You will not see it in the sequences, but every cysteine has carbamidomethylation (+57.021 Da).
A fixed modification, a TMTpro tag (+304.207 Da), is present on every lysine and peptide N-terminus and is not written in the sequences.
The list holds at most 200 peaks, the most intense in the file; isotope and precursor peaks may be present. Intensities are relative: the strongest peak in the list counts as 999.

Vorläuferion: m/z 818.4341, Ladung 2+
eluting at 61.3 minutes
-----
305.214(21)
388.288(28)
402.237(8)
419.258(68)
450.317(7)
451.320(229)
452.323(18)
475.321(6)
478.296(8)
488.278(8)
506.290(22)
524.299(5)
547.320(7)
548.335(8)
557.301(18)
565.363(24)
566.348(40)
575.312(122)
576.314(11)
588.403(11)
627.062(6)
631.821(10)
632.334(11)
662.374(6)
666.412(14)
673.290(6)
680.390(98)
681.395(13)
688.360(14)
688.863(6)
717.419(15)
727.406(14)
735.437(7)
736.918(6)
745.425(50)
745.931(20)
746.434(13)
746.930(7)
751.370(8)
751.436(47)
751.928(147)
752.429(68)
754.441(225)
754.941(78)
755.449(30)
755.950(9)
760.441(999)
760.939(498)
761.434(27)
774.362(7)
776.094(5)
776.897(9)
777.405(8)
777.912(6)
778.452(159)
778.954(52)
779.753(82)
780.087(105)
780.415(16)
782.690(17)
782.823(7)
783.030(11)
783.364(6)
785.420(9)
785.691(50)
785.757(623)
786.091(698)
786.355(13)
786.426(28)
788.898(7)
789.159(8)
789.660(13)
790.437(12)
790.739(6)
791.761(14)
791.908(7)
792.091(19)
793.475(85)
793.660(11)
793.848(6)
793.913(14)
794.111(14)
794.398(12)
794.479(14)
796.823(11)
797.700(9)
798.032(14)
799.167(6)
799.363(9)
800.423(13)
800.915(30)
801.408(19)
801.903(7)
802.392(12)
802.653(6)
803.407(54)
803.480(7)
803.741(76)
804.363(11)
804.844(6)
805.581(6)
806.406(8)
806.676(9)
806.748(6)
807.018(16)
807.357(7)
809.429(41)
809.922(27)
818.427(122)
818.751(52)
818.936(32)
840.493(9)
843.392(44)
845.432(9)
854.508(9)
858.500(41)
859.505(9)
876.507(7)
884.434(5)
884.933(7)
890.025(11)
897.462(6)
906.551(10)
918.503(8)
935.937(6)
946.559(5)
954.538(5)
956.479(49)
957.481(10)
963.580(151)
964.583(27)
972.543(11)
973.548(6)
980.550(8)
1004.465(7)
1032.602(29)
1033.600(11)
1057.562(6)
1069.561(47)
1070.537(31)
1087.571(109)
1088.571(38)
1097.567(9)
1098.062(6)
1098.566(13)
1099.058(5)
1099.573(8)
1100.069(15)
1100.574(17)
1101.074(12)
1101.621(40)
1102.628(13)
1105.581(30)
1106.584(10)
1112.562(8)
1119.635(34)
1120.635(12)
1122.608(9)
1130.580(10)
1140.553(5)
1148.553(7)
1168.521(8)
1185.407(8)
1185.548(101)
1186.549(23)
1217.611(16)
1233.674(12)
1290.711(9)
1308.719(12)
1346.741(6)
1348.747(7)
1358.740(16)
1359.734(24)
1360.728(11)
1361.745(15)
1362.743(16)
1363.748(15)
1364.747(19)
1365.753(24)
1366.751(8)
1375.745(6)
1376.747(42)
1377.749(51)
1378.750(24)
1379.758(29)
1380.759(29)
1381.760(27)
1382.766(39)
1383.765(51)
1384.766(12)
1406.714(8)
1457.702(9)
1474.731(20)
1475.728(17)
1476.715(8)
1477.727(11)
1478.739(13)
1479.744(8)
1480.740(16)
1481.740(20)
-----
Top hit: NSS[Phospho]GIINDK (prob. 98%)
Mods: phosphorylation on S3; Formula: C54[13C]14H117N14[15N]4O25P; Mass error: +0.6 ppm; Intensity explained: 21%; Precursor neutral mass: 1634.854 Da; Order not shown by the fragments: none
Explained peaks: y1 at 451.320; y6 at 963.580; b3-98 at 575.312; b8-98 at 1087.571; b8 at 1185.548; y3 at 680.390; y4 at 793.475; b1 at 419.258; b6 at 956.479; b5 at 843.392; p-18^2 at 809.429; b6-98 at 858.500; y2 at 566.348; b8-98 13C at 1088.571; y8-98 at 1119.635; y7-98 at 1032.602; y6 13C at 964.583; b8 13C at 1186.549; b2 at 506.290; intact tag at 305.214; y1 13C at 452.323; y8 at 1217.611; y3 13C at 681.395; y8-98 13C at 1120.635; y7-98 13C at 1033.600; b7-98 at 972.543; b3-98 13C at 576.314; b4-98 at 632.334; y5 at 906.551; y7 at 1130.580; b6 13C at 957.481; b6-98 13C at 859.505; a2 at 478.296; b8-17 at 1168.521; b2-18 at 488.278; y2-18 at 548.335; y7-18 at 1112.562; b7-98 13C at 973.548; b3 at 673.290; y3-18 at 662.374; y6-17 at 946.559

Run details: The sample under study is from Plasmodium falciparum 3D7. Sample conditions: strain: 3D7; material: schizonts; treatment: compound 2 for 2 h then washout for 15 min; extract: phosphopeptides (SMOAC TiO2 and Fe-NTA), high pH reversed-phase fraction; tmt mix: PKG-GFP control, pkg T695A and pkg T695E lines (rapamycin treated), 3 biological x 2 technical replicates; fraction: 4. Enzyme: trypsin. Data were collected with CID fragmentation on Orbitrap Eclipse.